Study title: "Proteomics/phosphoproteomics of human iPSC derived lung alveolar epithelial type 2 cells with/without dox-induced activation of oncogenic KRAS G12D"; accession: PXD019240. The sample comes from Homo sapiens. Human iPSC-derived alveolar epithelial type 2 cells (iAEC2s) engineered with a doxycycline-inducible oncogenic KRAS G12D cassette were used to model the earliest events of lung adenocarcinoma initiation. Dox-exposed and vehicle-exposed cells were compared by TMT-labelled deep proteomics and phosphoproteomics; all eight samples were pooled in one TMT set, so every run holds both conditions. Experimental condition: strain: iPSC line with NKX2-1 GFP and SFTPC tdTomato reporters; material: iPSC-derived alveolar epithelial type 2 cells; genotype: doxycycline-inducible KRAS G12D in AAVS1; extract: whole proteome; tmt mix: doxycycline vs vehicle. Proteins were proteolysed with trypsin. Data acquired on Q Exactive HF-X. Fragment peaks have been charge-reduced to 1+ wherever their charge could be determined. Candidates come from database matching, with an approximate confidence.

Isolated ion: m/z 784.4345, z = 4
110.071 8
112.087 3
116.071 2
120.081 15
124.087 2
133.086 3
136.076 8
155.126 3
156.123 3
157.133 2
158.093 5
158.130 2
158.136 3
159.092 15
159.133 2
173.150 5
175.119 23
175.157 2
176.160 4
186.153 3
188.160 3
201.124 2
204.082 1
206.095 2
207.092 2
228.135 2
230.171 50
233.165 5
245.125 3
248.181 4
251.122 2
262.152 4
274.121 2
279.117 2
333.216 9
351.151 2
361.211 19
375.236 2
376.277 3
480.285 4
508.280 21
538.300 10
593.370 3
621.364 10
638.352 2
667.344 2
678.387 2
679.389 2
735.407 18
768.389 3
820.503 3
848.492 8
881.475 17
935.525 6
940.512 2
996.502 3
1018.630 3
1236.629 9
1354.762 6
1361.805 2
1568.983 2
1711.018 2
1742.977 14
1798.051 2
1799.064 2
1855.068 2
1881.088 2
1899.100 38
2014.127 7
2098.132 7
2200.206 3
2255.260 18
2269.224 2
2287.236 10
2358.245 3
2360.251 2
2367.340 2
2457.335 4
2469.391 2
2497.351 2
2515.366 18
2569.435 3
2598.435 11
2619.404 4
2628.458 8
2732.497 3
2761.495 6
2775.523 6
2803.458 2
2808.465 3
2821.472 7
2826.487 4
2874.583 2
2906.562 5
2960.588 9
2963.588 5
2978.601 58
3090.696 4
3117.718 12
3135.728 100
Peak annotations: 230.171 (intact tag); 1899.100 (y12); 175.119 (y1); 508.280 (b2); 361.211 (b1); 735.407 (b5); 881.475 (y7); 120.081 (F immonium); 159.092 (W immonium); 621.364 (b3); 2287.236 (y15); 538.300 (y4); 2960.588 (b20); 333.216 (a1); 1236.629 (b9); 848.492 (b6); 136.076 (Y immonium); 2014.127 (y13); 935.525 (b7); 158.093 (y1-NH3); 2457.335 (y17); 480.285 (a2); 262.152 (y2); 245.125 (y2-NH3); 996.502 (y8); 112.087 (R-NH3 immonium); 2200.206 (y14); 593.370 (a3); 768.389 (y6); 820.503 (a6); 2367.340 (b15); 1881.088 (y12-H2O); 1799.064 (y11 13C); 2269.224 (y15-H2O); 375.236 (y3); 1711.018 (y10); 228.135 (int IGG); 667.344 (y5); 678.387 (b4); 1798.051 (y11); 2497.351 (y18-NH3)
Rank 1: [+229.1629]-MFIGGLSWDTSK[+229.1629]K[+229.1629]DLTEYLSR 99%
Modified residues: a TMT 6/10/11-plex tag on the N-terminus, a TMT 6/10/11-plex tag on K12 and a TMT 6/10/11-plex tag on K13 | Bond coverage: 19 of 20 | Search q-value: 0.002 | Protein's organism: Homo sapiens | Measured neutral mass: 3133.709 Da